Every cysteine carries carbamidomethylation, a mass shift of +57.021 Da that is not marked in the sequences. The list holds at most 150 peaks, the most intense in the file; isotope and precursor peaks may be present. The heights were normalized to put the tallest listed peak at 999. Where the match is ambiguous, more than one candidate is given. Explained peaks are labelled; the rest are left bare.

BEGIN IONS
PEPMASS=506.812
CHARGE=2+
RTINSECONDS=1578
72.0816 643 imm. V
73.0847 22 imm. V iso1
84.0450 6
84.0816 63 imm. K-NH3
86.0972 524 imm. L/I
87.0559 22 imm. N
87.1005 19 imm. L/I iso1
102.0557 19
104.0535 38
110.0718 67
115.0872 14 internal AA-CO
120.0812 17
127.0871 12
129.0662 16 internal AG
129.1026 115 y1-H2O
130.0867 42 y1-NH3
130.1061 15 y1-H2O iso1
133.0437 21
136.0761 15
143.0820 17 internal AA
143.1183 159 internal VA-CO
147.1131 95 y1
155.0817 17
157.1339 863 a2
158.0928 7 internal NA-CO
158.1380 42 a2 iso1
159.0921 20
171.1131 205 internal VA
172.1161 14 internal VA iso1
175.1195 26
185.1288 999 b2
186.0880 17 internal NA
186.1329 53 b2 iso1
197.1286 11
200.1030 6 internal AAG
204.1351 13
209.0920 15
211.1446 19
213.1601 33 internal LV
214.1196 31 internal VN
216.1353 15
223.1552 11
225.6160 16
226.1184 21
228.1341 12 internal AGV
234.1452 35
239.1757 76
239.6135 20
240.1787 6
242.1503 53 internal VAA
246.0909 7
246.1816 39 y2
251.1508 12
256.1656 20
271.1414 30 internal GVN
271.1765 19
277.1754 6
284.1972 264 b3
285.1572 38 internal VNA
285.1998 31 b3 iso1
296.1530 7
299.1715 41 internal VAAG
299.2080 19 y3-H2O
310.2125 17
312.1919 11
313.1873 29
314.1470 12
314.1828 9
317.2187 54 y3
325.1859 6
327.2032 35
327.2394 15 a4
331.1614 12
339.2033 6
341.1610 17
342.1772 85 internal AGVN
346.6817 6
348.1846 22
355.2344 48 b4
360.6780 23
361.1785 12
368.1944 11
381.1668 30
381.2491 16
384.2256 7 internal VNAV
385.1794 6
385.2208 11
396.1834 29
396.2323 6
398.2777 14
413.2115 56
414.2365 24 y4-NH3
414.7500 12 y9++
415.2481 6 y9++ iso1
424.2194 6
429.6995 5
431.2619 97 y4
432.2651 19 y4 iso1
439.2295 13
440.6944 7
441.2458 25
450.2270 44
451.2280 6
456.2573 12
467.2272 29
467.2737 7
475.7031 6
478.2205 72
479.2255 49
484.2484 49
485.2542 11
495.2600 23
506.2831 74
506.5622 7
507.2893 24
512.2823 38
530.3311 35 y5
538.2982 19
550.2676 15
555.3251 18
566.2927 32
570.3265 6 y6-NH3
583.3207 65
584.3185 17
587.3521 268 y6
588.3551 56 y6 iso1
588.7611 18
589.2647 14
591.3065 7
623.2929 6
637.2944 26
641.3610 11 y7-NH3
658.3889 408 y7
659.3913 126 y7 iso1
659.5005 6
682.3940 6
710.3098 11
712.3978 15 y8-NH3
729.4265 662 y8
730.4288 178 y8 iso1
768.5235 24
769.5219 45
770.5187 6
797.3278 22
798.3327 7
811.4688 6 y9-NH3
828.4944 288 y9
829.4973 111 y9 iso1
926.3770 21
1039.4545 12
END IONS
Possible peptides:
  ALVAAGVNAVK, probability 99%
Calculated monoisotopic mass: 1011.6077 Da; Intensity explained: 79%; Protein match: Inosine-5'-monophosphate dehydrogenase (guaB, A0A6L9JFE6); Species: Photorhabdus laumondii; Measured neutral mass: 1011.609 Da

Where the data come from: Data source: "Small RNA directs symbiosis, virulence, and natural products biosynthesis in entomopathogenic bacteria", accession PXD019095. The sample was taken from Photorhabdus laumondii. Peptides were generated by digestion with trypsin. Instrument = Q Exactive.